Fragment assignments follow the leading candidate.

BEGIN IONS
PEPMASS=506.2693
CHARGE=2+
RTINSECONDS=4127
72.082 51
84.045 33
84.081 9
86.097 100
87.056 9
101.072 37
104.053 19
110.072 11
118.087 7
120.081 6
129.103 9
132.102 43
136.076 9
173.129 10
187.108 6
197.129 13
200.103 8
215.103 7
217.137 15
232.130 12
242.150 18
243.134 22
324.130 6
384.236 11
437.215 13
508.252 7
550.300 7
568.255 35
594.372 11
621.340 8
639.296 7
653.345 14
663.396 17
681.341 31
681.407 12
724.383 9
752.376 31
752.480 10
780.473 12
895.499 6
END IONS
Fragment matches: y1 = 132.102 | b5 = 568.255 | b6 = 681.341 | b7 = 752.376 | y2-18 = 242.150 | y2-17 = 243.134 | a2 = 217.137 | a6 = 653.345 | a7 = 724.383 | internal AQ = 200.103 | internal AHD = 324.130 | internal LAHD = 437.215 | Q-17 immonium = 84.045 | L/I immonium = 86.097 | Q immonium = 101.072 | M immonium = 104.053 | H immonium = 110.072
ID: MLAHDIAQL
Estimated confidence: 99%
Other candidates: none close
PTMs: none; Cleavages seen: 4 of 8; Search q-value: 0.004; Source protein: EH domain-containing protein 3 (EHD3, Q9NZN3); Protein's organism: Homo sapiens; Measured neutral mass: 1010.524 Da; Residues the ladder does not order: M1-D5

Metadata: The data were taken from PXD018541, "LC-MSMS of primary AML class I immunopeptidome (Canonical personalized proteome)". Biological source: Homo sapiens. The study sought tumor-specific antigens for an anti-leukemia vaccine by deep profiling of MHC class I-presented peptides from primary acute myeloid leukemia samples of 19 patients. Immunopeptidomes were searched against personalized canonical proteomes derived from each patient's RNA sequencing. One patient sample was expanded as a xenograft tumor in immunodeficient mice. Experimental condition: material: leukemic blasts; clinical group: acute myeloid leukemia; extract: MHC class I peptides. Was there a digestion step? No, the peptides were measured without protease treatment. Spectra were acquired on Q Exactive HF.